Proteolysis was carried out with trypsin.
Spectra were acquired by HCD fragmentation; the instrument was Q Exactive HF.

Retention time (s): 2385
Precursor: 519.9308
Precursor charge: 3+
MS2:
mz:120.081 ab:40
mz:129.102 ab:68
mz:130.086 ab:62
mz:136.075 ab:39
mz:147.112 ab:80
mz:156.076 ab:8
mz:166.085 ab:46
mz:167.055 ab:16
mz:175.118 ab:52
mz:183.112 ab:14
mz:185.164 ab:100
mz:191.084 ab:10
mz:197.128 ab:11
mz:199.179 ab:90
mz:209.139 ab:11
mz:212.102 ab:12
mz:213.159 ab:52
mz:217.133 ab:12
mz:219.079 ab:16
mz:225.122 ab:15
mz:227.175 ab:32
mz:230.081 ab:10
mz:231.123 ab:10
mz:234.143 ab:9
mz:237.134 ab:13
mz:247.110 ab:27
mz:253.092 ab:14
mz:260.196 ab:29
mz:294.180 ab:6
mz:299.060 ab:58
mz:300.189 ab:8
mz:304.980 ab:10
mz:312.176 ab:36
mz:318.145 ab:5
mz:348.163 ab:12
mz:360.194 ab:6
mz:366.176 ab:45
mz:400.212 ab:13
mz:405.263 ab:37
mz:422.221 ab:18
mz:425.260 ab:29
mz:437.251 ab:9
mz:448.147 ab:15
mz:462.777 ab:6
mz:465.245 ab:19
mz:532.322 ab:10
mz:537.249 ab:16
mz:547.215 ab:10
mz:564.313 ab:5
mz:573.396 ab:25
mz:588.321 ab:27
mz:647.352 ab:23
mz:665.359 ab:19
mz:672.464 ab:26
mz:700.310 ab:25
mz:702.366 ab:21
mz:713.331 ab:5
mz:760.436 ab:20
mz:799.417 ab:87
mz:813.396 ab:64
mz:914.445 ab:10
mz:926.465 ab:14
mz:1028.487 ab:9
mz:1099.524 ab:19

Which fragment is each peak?
y(1) +R at 175.12, y(2) +H at 312.18, y(3) +L at 425.26, y(4) +Y at 588.32, y(5) +N at 702.37, y(6) +P at 799.42, y(6)++ at 400.21, y(7) +D at 914.45, y(8) +N at 1028.49, y(9) +A at 1099.52, b(2) +VL at 213.16, a(2) at 185.16, internal-VM[Oxidation]A at 318.15, internal-LVM[Oxidation] at 360.19, internal-M[Oxidation]AND at 448.15, imm Y at 136.08

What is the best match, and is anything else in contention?
1) VLVM[Oxidation]ANDPNYLHR	high, 99%
Another precursor seems to contribute: LDHVVTIIK, charge 2, m/z 519.32; its peaks: y(1) at 147.11, y(2) at 260.20, b(3) at 366.18, b(4) at 465.25, b(5) at 564.31, y(5) at 573.40, b(6) at 665.36, y(6) at 672.46